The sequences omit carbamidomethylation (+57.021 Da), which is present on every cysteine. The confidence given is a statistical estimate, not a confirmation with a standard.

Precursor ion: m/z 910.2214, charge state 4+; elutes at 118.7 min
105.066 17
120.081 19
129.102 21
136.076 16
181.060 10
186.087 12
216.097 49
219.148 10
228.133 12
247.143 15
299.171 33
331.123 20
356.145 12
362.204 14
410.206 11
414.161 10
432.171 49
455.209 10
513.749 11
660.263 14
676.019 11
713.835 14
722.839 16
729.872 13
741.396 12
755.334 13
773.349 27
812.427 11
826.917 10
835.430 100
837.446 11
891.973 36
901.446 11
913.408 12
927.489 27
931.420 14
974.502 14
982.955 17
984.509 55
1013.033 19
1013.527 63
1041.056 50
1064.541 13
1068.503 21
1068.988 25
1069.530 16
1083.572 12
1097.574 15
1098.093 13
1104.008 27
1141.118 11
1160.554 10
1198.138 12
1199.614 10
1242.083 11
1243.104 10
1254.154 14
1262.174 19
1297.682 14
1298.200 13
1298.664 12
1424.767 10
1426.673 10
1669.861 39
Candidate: TNDTPMIGTLAGANSLLNALPEEVIQHTFNLKSQ
Confidence: secure
Also possible: nothing close
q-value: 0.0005
Residues whose order the peaks leave open: T1-N2, P5-M6, G8-T9, G12-A13, S15-L16, P21-Q26, T28-L31, K32-Q34
Peaks accounted for:
m/z 835.430: y14(2+)
m/z 984.509: y17(2+)
m/z 1041.056: y18(2+)
m/z 216.097: b2
m/z 432.171: b4
m/z 1669.861: y14
m/z 891.973: y15(2+)
m/z 299.171: LNA internal
m/z 773.349: b7
m/z 927.489: y16(2+)
m/z 331.123: b3
m/z 1262.174: y23(2+)
m/z 120.081: imm(F)
m/z 931.420: b9
m/z 362.204: y3
m/z 974.502: y8
m/z 1297.682: y24(2+)
m/z 660.263: b6
m/z 755.334: b7-H2O
m/z 186.087: AN internal
m/z 228.133: LN internal
m/z 356.145: PEE internal
m/z 1198.138: y21(2+)
m/z 913.408: b9-H2O
m/z 837.446: y7
m/z 1141.118: y20(2+)
m/z 414.161: b4-H2O
m/z 1426.673: b15-H2O
m/z 826.917: y14-NH3(2+)

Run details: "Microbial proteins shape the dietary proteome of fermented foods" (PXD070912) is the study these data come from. Peptides were produced with trypsin as the protease. Mass spectrometer: Orbitrap Exploris 480. Fragmentation method: HCD.